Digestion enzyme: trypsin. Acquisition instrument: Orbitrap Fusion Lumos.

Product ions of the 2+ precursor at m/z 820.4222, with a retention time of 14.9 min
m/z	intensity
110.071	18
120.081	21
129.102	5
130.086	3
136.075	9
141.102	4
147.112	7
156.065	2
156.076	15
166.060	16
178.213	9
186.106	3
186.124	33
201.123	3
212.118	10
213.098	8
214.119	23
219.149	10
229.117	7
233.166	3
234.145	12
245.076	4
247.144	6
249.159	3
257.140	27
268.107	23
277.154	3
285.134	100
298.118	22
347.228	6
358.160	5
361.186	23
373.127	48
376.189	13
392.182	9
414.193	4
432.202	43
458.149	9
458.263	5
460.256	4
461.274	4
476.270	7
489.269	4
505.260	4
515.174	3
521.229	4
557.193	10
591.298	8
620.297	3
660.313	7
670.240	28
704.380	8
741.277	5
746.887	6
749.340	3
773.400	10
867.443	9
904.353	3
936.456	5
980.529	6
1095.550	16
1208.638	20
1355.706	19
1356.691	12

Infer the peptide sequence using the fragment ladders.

The uncharged mass of the precursor at m/z 820.4222 (2+) is 1638.830 Da.

y series from the C-terminal end, starting value H2O + H+ (19.018):
y1 147.112: +128.094 = K
y2 234.145: +87.033 = S
y3 347.228: +113.083 = L/I
y4 476.270: +129.042 = E
y5 591.298: +115.028 = D
y6 704.380: +113.082 = L/I
y7 867.443: +163.063 = Y
y8 980.529: +113.086 = L/I
y9 1095.550: +115.021 = D
y10 1208.638: +113.088 = L/I
y11 1355.706: +147.068 = F
The last y ion falls 284.13 short of MH+, which corresponds to possibly F + H (order not shown)

In the b series, reading runs from the N-terminus and begins at a proton (1.007):
b2 285.134: +284.127 = possibly F + H (order not shown)
b3 432.202: +147.068 = F
b5 660.313: +228.111 = possibly D + L/I, or E + V, or M + P (order not shown)
b6 773.400: +113.087 = L/I
b7 936.456: +163.056 = Y

Partial sequence: [284.127 Da]FLDLYLDELSK. Mass does not tell L from I, so L stands for either.

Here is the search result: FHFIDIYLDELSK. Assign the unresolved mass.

284.127 Da is FH, whose residues add up to 284.127.
Peptide mass: 1638.829 Da (calculated).

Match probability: 0.99
Matched peaks: 285.13 b2, 432.20 b3, 257.14 a2, 120.08 imm(F), 1208.64 y10, 1355.71 y11, 110.07 imm(H), 1095.55 y9, 376.19 FID internal, 234.15 y2, 773.40 b6, 136.08 imm(Y), 867.44 y7, 392.18 DIY internal, 704.38 y6, 591.30 y5, 476.27 y4, 660.31 b5, 229.12 ID internal, 147.11 y1, 746.89 y12²⁺, 980.53 y8, 347.23 y3, 936.46 b7, 129.10 y1-H2O, 358.16 LDE internal, 458.26 y4-H2O, 414.19 b3-H2O, 489.27 FIDI internal, 245.08 DE internal, 249.16 IY-CO internal, 130.09 y1-NH3, 201.12 LS internal, 277.15 IY internal